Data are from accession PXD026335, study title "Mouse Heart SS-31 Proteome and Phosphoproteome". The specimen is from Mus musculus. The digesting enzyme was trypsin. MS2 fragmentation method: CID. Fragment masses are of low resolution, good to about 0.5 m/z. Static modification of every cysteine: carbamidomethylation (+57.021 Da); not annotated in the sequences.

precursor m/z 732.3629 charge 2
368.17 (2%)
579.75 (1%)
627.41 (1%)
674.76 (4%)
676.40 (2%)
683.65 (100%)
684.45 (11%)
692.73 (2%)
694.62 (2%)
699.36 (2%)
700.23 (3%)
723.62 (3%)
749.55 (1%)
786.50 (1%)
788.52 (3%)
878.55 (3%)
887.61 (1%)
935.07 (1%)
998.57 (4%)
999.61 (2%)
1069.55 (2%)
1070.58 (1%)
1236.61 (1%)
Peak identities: b4-H3PO4 368.17 | b6 676.40 | precursor-H3PO4²⁺ 683.65 | precursor-H2O²⁺ 723.62 | y8 788.52 | y10 998.57 | y10 iso1 999.61
First choice: RAS[Phospho]APLPGFSAPGR
Match probability: 0.90
Precursor error: +2.1 ppm | Matched intensity: 75% | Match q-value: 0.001 | Protein: Heat shock protein beta-6 (Hspb6, Q5EBG6) | Residues: 14-27 | Organism: Mus musculus | Precursor neutral mass: 1462.711 Da | Stretches of unproven order: R1-A4, P5-L6, P7-R14